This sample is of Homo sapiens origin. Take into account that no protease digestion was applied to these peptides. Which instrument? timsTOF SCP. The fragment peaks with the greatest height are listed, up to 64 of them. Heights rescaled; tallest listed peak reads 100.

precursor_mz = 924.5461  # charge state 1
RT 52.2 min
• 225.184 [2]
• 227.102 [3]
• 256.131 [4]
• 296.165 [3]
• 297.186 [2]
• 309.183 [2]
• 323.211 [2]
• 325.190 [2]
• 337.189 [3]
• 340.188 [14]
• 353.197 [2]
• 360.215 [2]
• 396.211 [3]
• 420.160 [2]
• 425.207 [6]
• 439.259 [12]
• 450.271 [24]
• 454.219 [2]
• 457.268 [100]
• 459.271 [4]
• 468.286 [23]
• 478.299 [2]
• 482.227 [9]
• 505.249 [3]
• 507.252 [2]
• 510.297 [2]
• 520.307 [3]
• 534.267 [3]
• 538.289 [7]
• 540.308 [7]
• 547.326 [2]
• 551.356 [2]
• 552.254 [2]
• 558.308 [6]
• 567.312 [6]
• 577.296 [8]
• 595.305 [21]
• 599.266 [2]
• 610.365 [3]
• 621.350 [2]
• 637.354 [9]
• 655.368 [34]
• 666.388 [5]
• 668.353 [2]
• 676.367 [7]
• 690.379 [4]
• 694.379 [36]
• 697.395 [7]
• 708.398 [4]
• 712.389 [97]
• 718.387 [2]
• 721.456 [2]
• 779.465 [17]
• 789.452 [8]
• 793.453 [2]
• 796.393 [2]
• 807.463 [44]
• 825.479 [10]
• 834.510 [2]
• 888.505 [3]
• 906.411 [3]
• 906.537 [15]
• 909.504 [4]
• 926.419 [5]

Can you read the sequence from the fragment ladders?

Since the precursor at m/z 924.5461 has charge 1+, its neutral mass is 923.539 Da.

y ladder from the C-terminus, baseline water + proton = 19.018:
y ion 360.215: +341.197 = a stretch that the mass alone does not identify
y ion 457.268: +97.053 = P
y ion 558.308: +101.040 = T
y ion 655.368: +97.060 = P
y ion 712.389: +57.021 = G
y ion 825.479: +113.090 = L/I
Delta (MH+ - last y): 99.07 = V

b ions, from the N-terminus, starting at a proton (1.007):
b ion 468.286: +467.279 = a stretch that the mass alone does not identify
b ion 694.379: +226.093 = maybe E + P; order not shown
b ion 807.463: +113.084 = L/I
Last b ion to whole peptide (MH+, less water): 99.07 = V

Joining the ladders at b 694.379 and y 360.215: 129.04 = E

The assignment is VLGPTPELV, and calculation gives its mass as 923.533 Da. Caveat: nothing in these steps tells L from I.

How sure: 99%
Fragment ions: internal PE (227.102); internal GPT (256.131); internal PTP (296.165); internal PEL (340.188); y3 (360.215); internal PTPE (425.207); y4-H2O (439.259); b5-H2O (450.271); y4 (457.268); b5 (468.286); internal PTPEL (538.289); y5-H2O (540.308); b6-H2O (547.326); y5 (558.308); y6-H2O (637.354); y6 (655.368); a7 (666.388); b7-H2O (676.367); b7 (694.379); y7 (712.389); a8 (779.465); b8-H2O (789.452); b8 (807.463); y8 (825.479); p-H2O (906.537)